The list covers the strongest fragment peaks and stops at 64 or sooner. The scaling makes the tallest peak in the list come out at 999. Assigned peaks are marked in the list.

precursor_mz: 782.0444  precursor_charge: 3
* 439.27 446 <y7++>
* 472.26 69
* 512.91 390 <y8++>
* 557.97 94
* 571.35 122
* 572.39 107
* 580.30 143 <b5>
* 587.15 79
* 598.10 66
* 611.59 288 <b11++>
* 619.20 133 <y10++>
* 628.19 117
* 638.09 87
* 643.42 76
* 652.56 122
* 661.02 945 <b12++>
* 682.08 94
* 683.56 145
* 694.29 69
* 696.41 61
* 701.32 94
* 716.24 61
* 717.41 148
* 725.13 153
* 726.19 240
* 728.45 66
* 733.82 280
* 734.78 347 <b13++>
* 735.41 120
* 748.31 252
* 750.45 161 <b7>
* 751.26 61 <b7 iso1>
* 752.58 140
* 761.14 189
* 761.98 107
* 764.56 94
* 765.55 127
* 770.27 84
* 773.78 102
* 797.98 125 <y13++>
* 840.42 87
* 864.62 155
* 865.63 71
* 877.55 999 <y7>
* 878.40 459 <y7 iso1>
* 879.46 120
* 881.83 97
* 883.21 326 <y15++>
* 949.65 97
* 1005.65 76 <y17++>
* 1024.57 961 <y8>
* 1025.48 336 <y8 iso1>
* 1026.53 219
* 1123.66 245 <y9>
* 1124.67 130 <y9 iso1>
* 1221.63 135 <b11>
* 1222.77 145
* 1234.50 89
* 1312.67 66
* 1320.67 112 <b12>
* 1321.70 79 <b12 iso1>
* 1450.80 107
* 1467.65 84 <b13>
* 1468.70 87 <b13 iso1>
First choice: GNYNMGLTEQIVFPEIDFEK
P(correct): 0.90
Calculated mass: 2343.1093 Da
Precursor mass error: +0.9 ppm
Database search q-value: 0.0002
Order not shown by the fragments: G1-Y3, N4-M5, G6-L7, T8-Q10, P14-K20

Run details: The study's record names Bathymodiolus thermophilus and Bathymodiolus azoricus. Recorded for this sample: material: gill tissue. Peptides were produced with trypsin as the protease. Fragment m/z values are accurate only to about 0.5.